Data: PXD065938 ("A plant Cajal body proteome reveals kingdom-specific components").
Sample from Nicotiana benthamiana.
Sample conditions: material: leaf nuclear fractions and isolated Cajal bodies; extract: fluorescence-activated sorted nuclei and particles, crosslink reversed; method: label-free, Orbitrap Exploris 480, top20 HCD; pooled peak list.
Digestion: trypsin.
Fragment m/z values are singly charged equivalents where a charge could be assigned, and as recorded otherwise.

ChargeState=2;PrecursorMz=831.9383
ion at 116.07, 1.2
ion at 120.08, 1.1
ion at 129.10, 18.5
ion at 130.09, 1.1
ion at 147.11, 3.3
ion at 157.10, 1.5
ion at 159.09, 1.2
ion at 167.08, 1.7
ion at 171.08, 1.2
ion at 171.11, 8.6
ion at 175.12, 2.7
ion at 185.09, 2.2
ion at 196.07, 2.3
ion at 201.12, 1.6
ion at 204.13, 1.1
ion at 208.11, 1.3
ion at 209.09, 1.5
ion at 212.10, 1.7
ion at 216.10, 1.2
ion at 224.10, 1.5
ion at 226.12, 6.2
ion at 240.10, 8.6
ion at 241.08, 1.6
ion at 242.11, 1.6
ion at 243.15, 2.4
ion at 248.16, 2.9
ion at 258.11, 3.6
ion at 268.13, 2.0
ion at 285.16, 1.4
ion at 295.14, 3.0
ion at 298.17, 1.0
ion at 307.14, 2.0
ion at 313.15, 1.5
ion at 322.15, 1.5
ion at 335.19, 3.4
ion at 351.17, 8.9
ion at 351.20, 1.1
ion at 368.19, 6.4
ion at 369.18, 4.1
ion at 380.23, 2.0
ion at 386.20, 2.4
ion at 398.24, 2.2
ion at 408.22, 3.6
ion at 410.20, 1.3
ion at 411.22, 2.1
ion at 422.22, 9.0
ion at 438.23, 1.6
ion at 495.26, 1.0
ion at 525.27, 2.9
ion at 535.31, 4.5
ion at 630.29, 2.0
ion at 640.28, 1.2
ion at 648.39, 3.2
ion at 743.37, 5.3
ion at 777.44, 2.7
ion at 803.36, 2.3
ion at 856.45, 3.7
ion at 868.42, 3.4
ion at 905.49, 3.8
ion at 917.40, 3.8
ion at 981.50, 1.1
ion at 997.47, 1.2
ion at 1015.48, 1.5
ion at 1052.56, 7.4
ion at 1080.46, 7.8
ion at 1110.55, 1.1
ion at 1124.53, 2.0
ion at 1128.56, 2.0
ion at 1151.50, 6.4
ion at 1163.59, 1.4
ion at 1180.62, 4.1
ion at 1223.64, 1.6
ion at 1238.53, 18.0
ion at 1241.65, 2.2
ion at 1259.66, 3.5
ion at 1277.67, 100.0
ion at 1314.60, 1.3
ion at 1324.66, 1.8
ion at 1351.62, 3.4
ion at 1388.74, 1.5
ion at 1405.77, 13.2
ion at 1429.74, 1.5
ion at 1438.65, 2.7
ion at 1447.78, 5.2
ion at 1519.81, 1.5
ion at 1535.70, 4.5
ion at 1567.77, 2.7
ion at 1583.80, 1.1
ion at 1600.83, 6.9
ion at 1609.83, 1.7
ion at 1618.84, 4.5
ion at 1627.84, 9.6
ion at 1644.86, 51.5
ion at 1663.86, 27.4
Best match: [Acetyl]-TNKPQFQEIISSTK
How sure: 80%
Lower-ranked matches: none of these, 20%
Marked peaks: 147.11 [y1], 248.16 [y2], 335.19 [y3], 422.22 [y4], 535.31 [y5], 648.39 [y6], 777.44 [y7], 905.49 [y8], 1052.56 [y9], 1180.62 [y10], 1277.67 [y11], 1405.77 [y12], 1519.81 [y13], 258.11 [b2], 386.20 [b3], 1015.48 [b8], 1128.56 [b9], 1241.65 [b10], 129.10 [y1-H2O], 130.09 [y1-NH3], 1163.59 [y10-NH3], 1259.66 [y11-H2O], 1388.74 [y12-NH3], 240.10 [b2-H2O], 241.08 [b2-NH3], 368.19 [b3-H2O], 369.18 [b3-NH3], 997.47 [b8-H2O], 1110.55 [b9-H2O], 1223.64 [b10-H2O], 116.07 [a1], 201.12 [int IS], 226.12 [int PQ], 243.15 [int NK], 630.29 [int PQFQE], 743.37 [int PQFQEI], 120.08 [Imm-F]